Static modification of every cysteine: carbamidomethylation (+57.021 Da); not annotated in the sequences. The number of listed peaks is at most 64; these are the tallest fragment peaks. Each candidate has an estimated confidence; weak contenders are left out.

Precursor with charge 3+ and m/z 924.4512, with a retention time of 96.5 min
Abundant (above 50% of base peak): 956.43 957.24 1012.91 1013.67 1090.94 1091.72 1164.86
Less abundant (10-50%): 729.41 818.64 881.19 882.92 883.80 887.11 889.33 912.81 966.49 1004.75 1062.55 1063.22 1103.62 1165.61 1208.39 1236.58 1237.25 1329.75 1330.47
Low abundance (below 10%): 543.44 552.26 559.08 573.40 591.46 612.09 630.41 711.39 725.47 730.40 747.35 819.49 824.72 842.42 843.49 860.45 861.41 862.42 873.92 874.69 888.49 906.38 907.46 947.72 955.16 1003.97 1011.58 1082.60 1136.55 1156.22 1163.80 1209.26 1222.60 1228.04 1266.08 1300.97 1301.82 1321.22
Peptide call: IGEGSFGVIFEGENILHSCQAQTGSK[Label:13C(6)]
Confidence: confident, 99%
PTMs: a heavy SILAC label on K26
Molecular formula: C113[13C]6H185N33O41S
Theoretical neutral mass: 2770.3328 Da
Precursor error: -0.4 ppm
Backbone bonds with an ion: 11 of 25
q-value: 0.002
Species: Saccharomyces cerevisiae
Fragment matches:
y11: 1222.60
y15++: 818.64
y16++: 882.92
y17++: 956.43
y18++: 1012.91
y19++: 1062.55
y20++: 1090.94
y21++: 1164.86
y22++: 1208.39
y23++: 1236.58
y25++: 1329.75
y25+++: 887.11
b6: 591.46
b8: 747.35
b9: 860.45
b11: 1136.55
y17-H2O++: 947.72
b8-H2O: 729.41
b9-H2O: 842.42
b8-H2O M+1: 730.40
b9-H2O M+1: 843.49
b9 M+1: 861.41

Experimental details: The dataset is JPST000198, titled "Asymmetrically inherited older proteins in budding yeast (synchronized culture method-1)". Source organism: Saccharomyces cerevisiae. The study looks for older proteins that are asymmetrically kept by budding yeast mother cells during division. Cells were synchronized in G1 with alpha-factor mating pheromone, then grown through one cycle while newly made proteins were labelled with a stable isotope amino acid. Mother and daughter cells were then separated and analysed in three datasets, each split into fractions. Recorded for this sample: material: daughter cells; treatment: alpha-factor synchronization; time: one cell cycle after G1 release; fraction: fraction 5. Protein digestion was performed with trypsin. Measurements were performed with LTQ Orbitrap as the instrument. Low-resolution MS/MS; allow 0.5 m/z on fragment masses.